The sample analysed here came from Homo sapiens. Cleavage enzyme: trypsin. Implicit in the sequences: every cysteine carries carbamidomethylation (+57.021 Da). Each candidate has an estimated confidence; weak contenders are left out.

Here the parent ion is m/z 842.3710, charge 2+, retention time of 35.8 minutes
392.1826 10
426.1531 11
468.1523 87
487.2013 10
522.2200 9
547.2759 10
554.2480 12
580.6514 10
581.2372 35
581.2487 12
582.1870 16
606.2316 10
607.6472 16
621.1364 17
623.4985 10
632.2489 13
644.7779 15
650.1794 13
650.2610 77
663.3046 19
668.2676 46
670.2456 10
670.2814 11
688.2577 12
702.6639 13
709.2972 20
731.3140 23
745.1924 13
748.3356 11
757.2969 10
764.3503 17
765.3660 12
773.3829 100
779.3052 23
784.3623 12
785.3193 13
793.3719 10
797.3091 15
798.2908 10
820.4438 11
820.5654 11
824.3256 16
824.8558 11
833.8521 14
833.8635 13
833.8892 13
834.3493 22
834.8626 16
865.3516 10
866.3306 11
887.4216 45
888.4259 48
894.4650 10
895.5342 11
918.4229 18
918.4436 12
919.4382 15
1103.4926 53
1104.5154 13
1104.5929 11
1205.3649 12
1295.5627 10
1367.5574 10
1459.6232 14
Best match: (-17.03)-QIY(+79.97)LSENPEETAAR (almost certain, 99%)
Modified residues: cyclisation to pyroglutamate on the N-terminus and phosphorylation on Y3
Molecular formula: C69H107N18O29P
Precursor mass error: +5.1 ppm
Matched intensity: 50%
Backbone bonds with an ion: 8 of 13
Source protein: DCC-interacting protein 13-alpha (APPL1, Q9UKG1)
Position in protein: 376-389
Observed mass: 1682.727 Da
Order not fixed by the main ion series: Q1-I2, P8-E9, E10-T11, A12-R14
Peak identities: [(468.1523, "b3"), (547.2759, "y5"), (581.2372, "b4"), (650.2610, "b5-H2O"), (668.2676, "b5"), (773.3829, "y7"), (779.3052, "b6-H2O"), (793.3719, "p-H3PO4²⁺"), (797.3091, "b6"), (833.8521, "p-NH3²⁺"), (834.3493, "p-NH3²⁺ iso1"), (887.4216, "y8"), (888.4259, "y8 iso1"), (1103.4926, "y10"), (1367.5574, "b11"), (1459.6232, "y12")]